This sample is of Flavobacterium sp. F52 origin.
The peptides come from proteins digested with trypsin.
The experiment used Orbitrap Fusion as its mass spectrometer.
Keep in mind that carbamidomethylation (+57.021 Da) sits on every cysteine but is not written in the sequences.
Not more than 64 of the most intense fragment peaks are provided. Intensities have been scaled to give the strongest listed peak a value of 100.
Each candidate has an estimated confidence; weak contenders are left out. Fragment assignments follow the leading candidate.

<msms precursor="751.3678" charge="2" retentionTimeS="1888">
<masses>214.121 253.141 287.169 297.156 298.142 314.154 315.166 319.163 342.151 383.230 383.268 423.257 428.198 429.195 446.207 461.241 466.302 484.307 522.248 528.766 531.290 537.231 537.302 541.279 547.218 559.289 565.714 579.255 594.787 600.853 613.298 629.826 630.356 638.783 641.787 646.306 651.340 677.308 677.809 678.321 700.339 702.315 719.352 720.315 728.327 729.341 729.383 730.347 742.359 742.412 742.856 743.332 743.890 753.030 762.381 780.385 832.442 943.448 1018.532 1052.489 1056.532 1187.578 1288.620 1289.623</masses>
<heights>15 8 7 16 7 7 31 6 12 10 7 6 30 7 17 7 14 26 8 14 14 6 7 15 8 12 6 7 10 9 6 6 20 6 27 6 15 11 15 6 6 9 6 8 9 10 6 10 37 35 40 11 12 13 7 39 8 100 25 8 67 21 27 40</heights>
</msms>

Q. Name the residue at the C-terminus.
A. Lysine, symbol K.

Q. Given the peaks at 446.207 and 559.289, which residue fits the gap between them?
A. A gap of 113.082 fits leucine or isoleucine (L/I), residue mass 113.084.

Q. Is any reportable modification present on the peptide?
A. No, nothing to report.

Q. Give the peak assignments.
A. 423.257 (y3), 537.302 (y4), 651.340 (y5), 780.385 (y6), 943.448 (y7), 1056.532 (y8), 528.766 (y8++), 1187.578 (y9), 1288.620 (y10), 214.121 (b2), 315.166 (b3), 446.207 (b4), 559.289 (b5), 762.381 (y6-H2O), 297.156 (b3-H2O), 298.142 (b3-NH3), 428.198 (b4-H2O), 541.279 (b5-H2O), 287.169 (a3), 531.290 (a5), 742.359 (precursor-H2O++), 742.856 (precursor-NH3++), 1289.623 (y10 iso1)

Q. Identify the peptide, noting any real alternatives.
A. NVTMIYENNIYK
Conf.: 99%

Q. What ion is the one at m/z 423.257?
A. m/z 423.257 is due to y3, that is, the last 3 residues (IYK), charge 1+.

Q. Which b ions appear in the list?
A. b2, b3, b4 and b5.